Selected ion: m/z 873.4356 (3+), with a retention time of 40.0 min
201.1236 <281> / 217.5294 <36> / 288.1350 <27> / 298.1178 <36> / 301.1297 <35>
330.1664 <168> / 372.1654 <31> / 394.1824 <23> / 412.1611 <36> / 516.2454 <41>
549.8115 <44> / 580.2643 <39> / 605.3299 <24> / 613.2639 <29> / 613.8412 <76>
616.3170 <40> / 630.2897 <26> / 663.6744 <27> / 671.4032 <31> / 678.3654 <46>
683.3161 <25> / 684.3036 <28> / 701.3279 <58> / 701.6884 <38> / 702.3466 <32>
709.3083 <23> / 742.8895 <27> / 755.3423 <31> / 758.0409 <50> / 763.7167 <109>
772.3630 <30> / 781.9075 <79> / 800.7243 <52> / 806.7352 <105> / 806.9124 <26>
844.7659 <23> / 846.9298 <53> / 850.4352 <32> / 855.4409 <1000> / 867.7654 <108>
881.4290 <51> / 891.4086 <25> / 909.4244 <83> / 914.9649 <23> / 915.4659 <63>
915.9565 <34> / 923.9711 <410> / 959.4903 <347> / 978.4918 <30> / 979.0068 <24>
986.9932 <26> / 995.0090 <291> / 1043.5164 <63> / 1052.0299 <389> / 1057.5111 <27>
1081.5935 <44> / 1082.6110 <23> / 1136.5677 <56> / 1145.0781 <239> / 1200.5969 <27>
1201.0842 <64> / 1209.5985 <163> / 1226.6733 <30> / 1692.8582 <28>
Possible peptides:
* SLEWNAAHPQEEQPQGQPIRRF (0.99)
Molecular formula: C115H172N36O35 | Precursor error: +2.4 ppm | Matched intensity: 87% | Backbone bonds with an ion: 12 of 21 | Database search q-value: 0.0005 | Protein: Uncharacterized protein (HERILL_LOCUS5467, A0A7R8ULW8) | Protein positions: 105-126 | Organism: Hermetia illucens | Neutral mass: 2617.285 Da
Assignments:
y14^2: 855.4409
y15^2: 923.9711
y18^2: 1052.0299
y16^2: 959.4903
y17^2: 995.0090
b2: 201.1236
y19^2: 1145.0781
b3: 330.1664
y20^2: 1209.5985
y19^3: 763.7167
parent-NH3^3: 867.7654
y20^3: 806.7352
b8: 909.4244
y10^2: 613.8412
y20-NH3^2: 1201.0842
y15-NH3^2: 915.4659
y18-NH3^2: 1043.5164
b6: 701.3279
y19-NH3^2: 1136.5677
y14-NH3^2: 846.9298
a8: 881.4290
y11^2: 678.3654
y9^2: 549.8115
y9-NH3: 1081.5935
b4: 516.2454
WN internal: 301.1297
b7-NH3: 755.3423
WNA internal: 372.1654
y5-NH3: 671.4032
b7: 772.3630
y10: 1226.6733
b5-NH3: 613.2639
y14-NH3: 1692.8582
b6-NH3: 684.3036
y12^2: 742.8895
y20-H2O^2: 1200.5969
b5: 630.2897
y13^2: 806.9124
b6-H2O: 683.3161
b8-H2O: 891.4086
y10-NH3^2: 605.3299
y15-H2O^2: 914.9649
NAAH internal: 394.1824

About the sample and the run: In terms of species, the sample is from Hermetia illucens. Experimental condition: material: whole larvae; time: fifth-instar larvae, 24 h after challenge; treatment: untreated control; extract: 8 M urea lysate, ultrafiltration filtrate (peptides). A protease was not used on the sample before the peptides were measured. Instrument = Q Exactive HF-X; fragmentation = HCD.